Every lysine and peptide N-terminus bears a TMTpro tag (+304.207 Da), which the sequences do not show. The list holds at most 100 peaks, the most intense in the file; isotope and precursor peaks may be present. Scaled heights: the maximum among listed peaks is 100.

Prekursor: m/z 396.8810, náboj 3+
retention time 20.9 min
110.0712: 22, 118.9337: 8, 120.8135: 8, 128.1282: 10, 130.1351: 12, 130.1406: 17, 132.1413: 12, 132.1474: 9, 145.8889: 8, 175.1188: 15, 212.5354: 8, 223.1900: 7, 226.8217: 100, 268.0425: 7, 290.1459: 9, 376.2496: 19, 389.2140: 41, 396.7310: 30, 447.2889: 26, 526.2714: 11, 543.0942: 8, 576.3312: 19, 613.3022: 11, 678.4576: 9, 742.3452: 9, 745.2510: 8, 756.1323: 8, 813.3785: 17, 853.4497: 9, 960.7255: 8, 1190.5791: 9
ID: AAESHVDR - very strong, 99%
PTMs: only the fixed ones
Elemental formula: C43[13C]7H82N14[15N]2O17
Explained intensity: 53%
Cleavages seen: 7 of 7
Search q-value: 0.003
Species: Bdellovibrio bacteriovorus
Stretches of unproven order: none
Explained peaks: imm H = 110.0712, reporter = 128.1282, reporter = 130.1351, reporter = 130.1406, reporter = 132.1413, reporter = 132.1474, y1 = 175.1188, y2 = 290.1459, b1 = 376.2496, y3 = 389.2140, b2 = 447.2889, y4 = 526.2714, b3 = 576.3312, y5 = 613.3022, y6 = 742.3452, y7 = 813.3785

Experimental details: Proteins were proteolysed with trypsin. Tandem mass spectra were obtained on Orbitrap Fusion Lumos.